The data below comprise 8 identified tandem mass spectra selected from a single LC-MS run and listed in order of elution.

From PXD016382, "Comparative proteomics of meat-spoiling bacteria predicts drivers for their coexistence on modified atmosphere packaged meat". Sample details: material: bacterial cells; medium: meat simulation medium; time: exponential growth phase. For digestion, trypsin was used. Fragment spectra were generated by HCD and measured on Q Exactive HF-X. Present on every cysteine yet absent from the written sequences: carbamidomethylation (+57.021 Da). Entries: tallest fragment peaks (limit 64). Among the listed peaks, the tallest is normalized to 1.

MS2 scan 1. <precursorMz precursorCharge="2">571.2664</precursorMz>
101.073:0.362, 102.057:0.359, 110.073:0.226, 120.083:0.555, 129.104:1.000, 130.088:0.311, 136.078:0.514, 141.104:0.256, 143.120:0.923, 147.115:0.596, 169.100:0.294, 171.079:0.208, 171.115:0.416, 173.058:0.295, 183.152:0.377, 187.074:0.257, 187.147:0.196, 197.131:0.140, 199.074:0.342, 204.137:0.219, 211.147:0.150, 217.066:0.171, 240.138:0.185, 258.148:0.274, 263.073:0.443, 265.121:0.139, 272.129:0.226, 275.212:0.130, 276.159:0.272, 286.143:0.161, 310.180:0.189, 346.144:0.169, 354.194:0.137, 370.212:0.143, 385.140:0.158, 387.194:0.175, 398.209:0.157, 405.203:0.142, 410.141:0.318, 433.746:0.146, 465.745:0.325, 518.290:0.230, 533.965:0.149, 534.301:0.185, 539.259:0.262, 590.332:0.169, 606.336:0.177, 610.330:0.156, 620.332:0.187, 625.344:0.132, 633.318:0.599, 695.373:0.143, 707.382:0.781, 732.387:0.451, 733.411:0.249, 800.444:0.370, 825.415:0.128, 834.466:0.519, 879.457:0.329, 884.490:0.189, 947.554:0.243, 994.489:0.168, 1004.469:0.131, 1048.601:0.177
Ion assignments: 147.115 = y1 +K, 276.159 = y2 +E, 405.203 = y3 +E, 518.290 = y4 +I, 633.318 = y5 +D, 732.387 = y6 +V, 879.457 = y7 +F, 994.489 = y8 +D, 263.073 = b2 +M(+15.99)D, 410.141 = b3 +F, 129.104 = y1-H2O, 130.088 = y1-NH3, 258.148 = y2-H2O, 387.194 = y3-H2O, 199.074 = b2-CH4SO, 346.144 = b3-CH4SO, 102.057 = immonium E, 120.083 = immonium F
Best candidate: M(+15.99)DFVDIEEK (confidence 0.99)
Modifications: oxidation on M1; Share of listed intensity explained: 37%; Bonds covered: 8 of 8; Species: Carnobacterium maltaromaticum; Residues whose order the peaks leave open: none

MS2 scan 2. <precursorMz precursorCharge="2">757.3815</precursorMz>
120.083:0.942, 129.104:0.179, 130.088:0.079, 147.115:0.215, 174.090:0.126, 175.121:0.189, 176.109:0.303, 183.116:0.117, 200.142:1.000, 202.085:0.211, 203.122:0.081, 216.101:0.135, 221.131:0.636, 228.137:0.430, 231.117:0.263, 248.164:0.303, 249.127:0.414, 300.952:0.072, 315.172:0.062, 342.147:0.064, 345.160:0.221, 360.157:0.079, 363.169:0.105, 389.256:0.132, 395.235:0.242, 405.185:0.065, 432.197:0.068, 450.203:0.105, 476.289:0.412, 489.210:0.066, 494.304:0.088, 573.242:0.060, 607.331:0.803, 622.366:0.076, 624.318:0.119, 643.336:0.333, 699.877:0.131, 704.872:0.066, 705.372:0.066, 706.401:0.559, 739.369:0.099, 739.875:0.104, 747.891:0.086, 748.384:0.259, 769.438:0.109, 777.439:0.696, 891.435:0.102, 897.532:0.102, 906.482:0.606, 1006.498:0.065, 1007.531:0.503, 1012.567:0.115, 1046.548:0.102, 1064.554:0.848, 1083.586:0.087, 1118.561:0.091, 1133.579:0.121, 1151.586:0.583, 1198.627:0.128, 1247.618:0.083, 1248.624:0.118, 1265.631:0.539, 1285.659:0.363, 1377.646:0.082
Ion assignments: 175.121 = y1 +R, 389.256 = y3 +TI, 476.289 = y4 +S, 607.331 = y5 +M, 706.401 = y6 +V, 777.439 = y7 +A, 906.482 = y8 +E, 1007.531 = y9 +T, 1064.554 = y10 +G, 1151.586 = y11 +S, 1265.631 = y12 +N, 249.127 = b2 +FT, 363.169 = b3 +N, 450.203 = b4 +S, 1046.548 = y10-H2O, 1133.579 = y11-H2O, 1247.618 = y12-H2O, 624.318 = y12-H2O++, 231.117 = b2-H2O, 345.160 = b3-H2O, 432.197 = b4-H2O, 221.131 = a2, 174.090 = internal NS-CO, 202.085 = internal NS, 216.101 = internal TN, 360.157 = internal TNSG, 120.083 = immonium F, 1248.624 = y12-H2O 13C
Best candidate: FTNSGTEAVMSTIR (confidence 0.99)
Modifications: none; Share of listed intensity explained: 62%; Bonds covered: 11 of 13; Residues whose order the peaks leave open: F1-T2, T12-I13
Probable co-eluting peptide: NLSDADKFQVFTK, charge 2, m/z 756.90; its peaks: 147.115 = y1, 228.137 = b2, 248.164 = y2, 315.172 = b3, 395.235 = y3, 494.304 = y4, 622.366 = y5, 769.438 = y6, 891.435 = b8, 897.532 = y7, 1118.561 = b10, 1198.627 = y10, 1285.659 = y11

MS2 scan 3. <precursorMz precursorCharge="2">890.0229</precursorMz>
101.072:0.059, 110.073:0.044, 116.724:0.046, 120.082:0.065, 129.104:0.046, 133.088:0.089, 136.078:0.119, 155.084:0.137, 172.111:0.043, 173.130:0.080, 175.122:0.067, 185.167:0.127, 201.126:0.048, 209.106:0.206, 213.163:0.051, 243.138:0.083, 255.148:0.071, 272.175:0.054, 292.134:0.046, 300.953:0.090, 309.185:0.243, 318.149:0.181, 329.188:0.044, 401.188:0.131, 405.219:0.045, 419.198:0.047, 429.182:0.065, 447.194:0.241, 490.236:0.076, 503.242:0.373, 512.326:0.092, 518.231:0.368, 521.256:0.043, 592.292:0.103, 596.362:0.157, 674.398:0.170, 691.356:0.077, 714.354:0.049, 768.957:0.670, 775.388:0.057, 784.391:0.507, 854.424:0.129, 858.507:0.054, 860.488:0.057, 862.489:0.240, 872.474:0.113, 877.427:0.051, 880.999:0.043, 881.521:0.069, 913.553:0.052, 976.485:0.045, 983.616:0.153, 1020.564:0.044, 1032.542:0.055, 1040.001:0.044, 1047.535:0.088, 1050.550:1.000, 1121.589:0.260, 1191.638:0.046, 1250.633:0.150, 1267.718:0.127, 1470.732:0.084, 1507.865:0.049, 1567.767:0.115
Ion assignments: 175.122 = y1 +R, 272.175 = y2 +P, 913.553 = y8, 1267.718 = y11 +PQE, 768.957 = y13++ +IR, 243.138 = b2 +LE, 512.326 = b4 +IR, 1507.865 = b13, 255.148 = y2-NH3, 101.072 = immonium Q
Best candidate: LEIRPQEISTQVLPR (confidence 0.90)
Modifications: none; Share of listed intensity explained: 16%; Bonds covered: 5 of 14; Species: Carnobacterium maltaromaticum; Residues whose order the peaks leave open: L1-E2, I3-R4, P5-E7, I8-L13

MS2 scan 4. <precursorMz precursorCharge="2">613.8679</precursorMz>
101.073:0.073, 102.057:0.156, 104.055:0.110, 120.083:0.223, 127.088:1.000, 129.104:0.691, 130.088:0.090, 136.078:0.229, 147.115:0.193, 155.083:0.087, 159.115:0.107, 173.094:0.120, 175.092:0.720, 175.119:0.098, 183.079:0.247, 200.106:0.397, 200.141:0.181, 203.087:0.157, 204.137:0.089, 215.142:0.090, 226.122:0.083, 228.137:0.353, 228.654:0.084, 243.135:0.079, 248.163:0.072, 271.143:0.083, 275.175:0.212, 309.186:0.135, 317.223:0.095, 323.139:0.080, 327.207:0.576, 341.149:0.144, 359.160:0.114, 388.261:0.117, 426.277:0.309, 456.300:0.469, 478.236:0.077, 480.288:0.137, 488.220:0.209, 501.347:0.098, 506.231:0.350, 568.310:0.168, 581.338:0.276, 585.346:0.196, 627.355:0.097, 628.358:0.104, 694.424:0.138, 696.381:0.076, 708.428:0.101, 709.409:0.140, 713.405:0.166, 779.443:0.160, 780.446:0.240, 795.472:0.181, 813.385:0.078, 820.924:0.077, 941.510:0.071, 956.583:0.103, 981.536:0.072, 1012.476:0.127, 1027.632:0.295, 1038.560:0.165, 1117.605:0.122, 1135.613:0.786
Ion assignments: 147.115 = y1 +K, 204.137 = y2 +G, 275.175 = y3 +A, 388.261 = y4 +I, 501.347 = y5 +L, 956.583 = y9, 1027.632 = y10 +A, 200.106 = b2 +AQ, 271.143 = b3 +A, 129.104 = y1-H2O, 130.088 = y1-NH3, 183.079 = b2-NH3, 101.073 = immonium Q
Best candidate: AQANDIILIAGK (confidence 0.90)
Modifications: none; Share of listed intensity explained: 21%; Bonds covered: 7 of 11; Species: Carnobacterium maltaromaticum; Residues whose order the peaks leave open: A1-Q2, N4-I7

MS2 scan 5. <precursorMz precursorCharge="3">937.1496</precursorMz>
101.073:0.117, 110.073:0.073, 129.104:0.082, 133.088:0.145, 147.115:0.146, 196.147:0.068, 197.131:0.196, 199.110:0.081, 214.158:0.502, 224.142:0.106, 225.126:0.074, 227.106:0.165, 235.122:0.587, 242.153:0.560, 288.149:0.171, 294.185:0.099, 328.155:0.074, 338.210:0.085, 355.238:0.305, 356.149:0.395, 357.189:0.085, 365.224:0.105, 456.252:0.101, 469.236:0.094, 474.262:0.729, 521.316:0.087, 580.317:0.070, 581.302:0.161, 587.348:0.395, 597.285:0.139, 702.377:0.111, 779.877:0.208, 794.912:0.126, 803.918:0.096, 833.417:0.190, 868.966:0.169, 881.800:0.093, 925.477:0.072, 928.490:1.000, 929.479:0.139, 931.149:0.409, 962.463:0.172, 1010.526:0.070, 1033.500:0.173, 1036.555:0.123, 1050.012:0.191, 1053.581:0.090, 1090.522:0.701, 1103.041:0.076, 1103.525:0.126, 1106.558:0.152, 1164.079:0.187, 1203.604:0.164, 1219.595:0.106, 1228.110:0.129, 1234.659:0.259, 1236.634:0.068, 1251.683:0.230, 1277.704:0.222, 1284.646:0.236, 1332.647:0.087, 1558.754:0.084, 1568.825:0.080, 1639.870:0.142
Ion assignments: 147.115 = y1 +K, 474.262 = y4 +PTE, 587.348 = y5 +L, 702.377 = y6 +D, 833.417 = y7 +M, 962.463 = y8 +E, 1033.500 = y9 +A, 1090.522 = y10 +G, 1203.604 = y11 +I, 1332.647 = y12 +E, 1558.754 = y14 +PE, 779.877 = y14++, 1050.012 = y19++, 1106.558 = y20++ +L, 1164.079 = y21++ +D, 1228.110 = y22++ +Q, 1284.646 = y23++ +L, 242.153 = b2 +QL, 355.238 = b3 +L, 1053.581 = b9, 1251.683 = b11 +PT, 803.918 = b14++ +PEE, 129.104 = y1-H2O, 456.252 = y4-H2O, 1219.595 = y22-NH3++, 224.142 = b2-H2O, 225.126 = b2-NH3, 338.210 = b3-NH3, 580.317 = b5-H2O, 581.302 = b5-NH3, 1036.555 = b9-NH3, 1234.659 = b11-NH3, 794.912 = b14-H2O++, 1103.041 = b20-H2O++, 1103.525 = b20-NH3++, 101.073 = a1, 214.158 = a2, 931.149 = precursor-H2O+++, 199.110 = internal PT, 227.106 = internal EP, 328.155 = internal EPT, 356.149 = internal PEE, 469.236 = internal PEEI
Best candidate: QLLQDLGREPTPEEIGAEMDLPTEK (confidence 0.99)
Modifications: none; Share of listed intensity explained: 69%; Bonds covered: 17 of 24; Species: Carnobacterium maltaromaticum; Residues whose order the peaks leave open: Q1-L2, G7-E9, P10-T11, P12-E13, P22-E24
Probable co-eluting peptide: HPAGAYPFGDLAGVGVAFK, charge 2, m/z 937.50; its peaks: 235.122 = b2, 294.185 = y2, 365.224 = y3, 521.316 = y5, 597.285 = b6, 1277.704 = y13, 1568.825 = y16, 1639.870 = y17

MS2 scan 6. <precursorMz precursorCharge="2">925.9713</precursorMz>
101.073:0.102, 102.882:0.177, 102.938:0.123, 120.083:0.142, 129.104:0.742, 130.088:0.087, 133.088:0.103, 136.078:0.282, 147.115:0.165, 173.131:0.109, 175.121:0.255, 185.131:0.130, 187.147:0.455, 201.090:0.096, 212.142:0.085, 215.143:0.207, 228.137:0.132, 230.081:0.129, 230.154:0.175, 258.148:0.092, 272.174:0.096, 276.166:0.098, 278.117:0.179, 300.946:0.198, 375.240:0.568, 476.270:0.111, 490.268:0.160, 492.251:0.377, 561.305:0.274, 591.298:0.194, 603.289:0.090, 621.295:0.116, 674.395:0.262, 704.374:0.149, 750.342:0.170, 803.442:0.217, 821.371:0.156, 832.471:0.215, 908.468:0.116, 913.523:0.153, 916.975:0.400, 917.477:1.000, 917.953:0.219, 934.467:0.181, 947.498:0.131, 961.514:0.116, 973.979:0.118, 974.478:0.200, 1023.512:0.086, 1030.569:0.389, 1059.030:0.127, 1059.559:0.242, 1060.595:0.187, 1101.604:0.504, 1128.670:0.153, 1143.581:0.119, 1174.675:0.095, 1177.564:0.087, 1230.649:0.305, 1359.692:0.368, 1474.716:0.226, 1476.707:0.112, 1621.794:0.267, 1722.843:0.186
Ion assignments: 175.121 = y1 +R, 375.240 = y3 +SI, 490.268 = y4 +D, 561.305 = y5 +A, 674.395 = y6 +L, 803.442 = y7 +E, 917.477 = y8 +N, 1030.569 = y9 +L, 1101.604 = y10 +A, 1230.649 = y11 +E, 1359.692 = y12 +E, 1474.716 = y13 +D, 1621.794 = y14 +F, 1722.843 = y15 +T, 230.154 = b2 +KT, 492.251 = b4 +FD, 621.295 = b5 +E, 750.342 = b6 +E, 821.371 = b7 +A, 934.467 = b8 +L, 1177.564 = b10 +NE, 1476.707 = b13 +LAD, 212.142 = b2-H2O, 603.289 = b5-H2O, 916.975 = precursor-H2O++, 185.131 = internal AL, 201.090 = internal EA, 228.137 = internal LN, 120.083 = immonium F
Best candidate: KTFDEEALNELADSIR (confidence 0.99)
Modifications: none; Share of listed intensity explained: 55%; Bonds covered: 14 of 15; Species: Carnobacterium maltaromaticum; Residues whose order the peaks leave open: S14-I15

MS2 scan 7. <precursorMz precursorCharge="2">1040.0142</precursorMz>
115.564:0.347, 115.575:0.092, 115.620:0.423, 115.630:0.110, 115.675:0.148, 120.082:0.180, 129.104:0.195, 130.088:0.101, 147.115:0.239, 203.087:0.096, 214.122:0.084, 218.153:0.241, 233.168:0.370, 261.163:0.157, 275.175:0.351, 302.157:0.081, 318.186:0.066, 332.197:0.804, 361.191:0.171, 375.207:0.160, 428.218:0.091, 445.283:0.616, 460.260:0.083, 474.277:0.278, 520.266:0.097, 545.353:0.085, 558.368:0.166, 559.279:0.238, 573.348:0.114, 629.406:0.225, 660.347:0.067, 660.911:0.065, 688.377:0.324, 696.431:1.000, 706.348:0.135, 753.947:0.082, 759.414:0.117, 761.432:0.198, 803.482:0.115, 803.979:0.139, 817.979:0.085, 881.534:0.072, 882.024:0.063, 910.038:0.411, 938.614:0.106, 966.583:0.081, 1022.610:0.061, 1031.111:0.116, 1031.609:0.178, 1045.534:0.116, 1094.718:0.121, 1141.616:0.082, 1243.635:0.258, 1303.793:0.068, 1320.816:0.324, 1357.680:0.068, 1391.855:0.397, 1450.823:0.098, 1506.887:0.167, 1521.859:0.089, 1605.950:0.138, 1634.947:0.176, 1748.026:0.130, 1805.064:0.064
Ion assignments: 147.115 = y1 +K, 218.153 = y2 +A, 559.279 = y5 +PDE, 706.348 = y6 +F, 1045.534 = y9 +PEI, 1243.635 = y11 +PT, 1357.680 = y12 +N, 203.087 = b2 +AM, 302.157 = b3 +V, 520.266 = b5 +FA, 129.104 = y1-H2O, 130.088 = y1-NH3, 120.082 = immonium F
Best candidate: AMVFAMANPTPEIFPDEAK (confidence 0.99)
Modifications: none; Share of listed intensity explained: 17%; Bonds covered: 10 of 18; Species: Carnobacterium maltaromaticum; Residues whose order the peaks leave open: A1-M2, F4-A5, M6-A7, P9-T10, P11-I13, P15-E17
Probable co-eluting peptide: FIGGVVDAPERPLVAILGGAK, charge 2, m/z 1040.12; its peaks: 261.163 = b2, 275.175 = y3, 318.186 = b3, 332.197 = y4, 375.207 = b4, 445.283 = y5, 474.277 = b5, 558.368 = y6, 573.348 = b6, 629.406 = y7, 688.377 = b7, 759.414 = b8, 938.614 = y10, 1094.718 = y11, 1141.616 = b11, 1320.816 = y13, 1391.855 = y14, 1450.823 = b14, 1506.887 = y15, 1521.859 = b15, 1605.950 = y16, 1634.947 = b16, 1748.026 = b17, 1805.064 = b18

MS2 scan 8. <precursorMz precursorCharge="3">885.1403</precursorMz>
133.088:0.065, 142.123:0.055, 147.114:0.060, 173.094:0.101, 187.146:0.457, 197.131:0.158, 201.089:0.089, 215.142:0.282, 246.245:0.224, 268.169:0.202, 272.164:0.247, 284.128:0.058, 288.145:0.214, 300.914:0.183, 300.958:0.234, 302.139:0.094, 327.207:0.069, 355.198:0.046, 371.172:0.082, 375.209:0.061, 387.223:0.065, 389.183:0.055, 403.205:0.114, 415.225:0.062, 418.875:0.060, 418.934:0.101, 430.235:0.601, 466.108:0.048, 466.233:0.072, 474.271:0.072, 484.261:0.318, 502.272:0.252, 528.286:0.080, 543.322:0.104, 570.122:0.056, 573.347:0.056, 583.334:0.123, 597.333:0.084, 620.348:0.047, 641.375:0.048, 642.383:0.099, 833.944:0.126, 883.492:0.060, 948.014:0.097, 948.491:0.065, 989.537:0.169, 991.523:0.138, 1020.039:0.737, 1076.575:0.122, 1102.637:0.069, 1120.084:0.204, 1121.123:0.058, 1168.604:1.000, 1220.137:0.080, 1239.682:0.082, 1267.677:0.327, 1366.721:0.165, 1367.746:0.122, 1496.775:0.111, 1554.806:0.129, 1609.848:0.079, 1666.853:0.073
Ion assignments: 147.114 = y1 +K, 430.235 = y4 +PAD, 543.322 = y5 +L, 272.164 = y5++, 642.383 = y6 +V, 989.537 = y9 +FAE, 1102.637 = y10 +I, 1239.682 = y11 +H, 620.348 = y11++, 1496.775 = y14 +DAA, 1609.848 = y15 +I, 1666.853 = y16 +G, 833.944 = y16++, 883.492 = y17++ +V, 948.014 = y18++ +E, 991.523 = y19++ +S, 1020.039 = y20++ +G, 1076.575 = y21++ +I, 1120.084 = y22++ +S, 1220.137 = y24++ +AE, 215.142 = b2 +LT, 415.225 = b4 +AE, 197.131 = b2-H2O, 268.169 = b3-H2O, 597.333 = b6-H2O, 187.146 = a2, 173.094 = internal TA, 201.089 = internal AE, 284.128 = internal PAD, 302.139 = internal TAE
Best candidate: LTAESIGSEVGIDAAHIFAEVLPADK (confidence 0.99)
Modifications: none; Share of listed intensity explained: 51%; Bonds covered: 17 of 25; Species: Carnobacterium maltaromaticum; Residues whose order the peaks leave open: L1-T2, A3-E4, D13-A15, F18-E20, P23-D25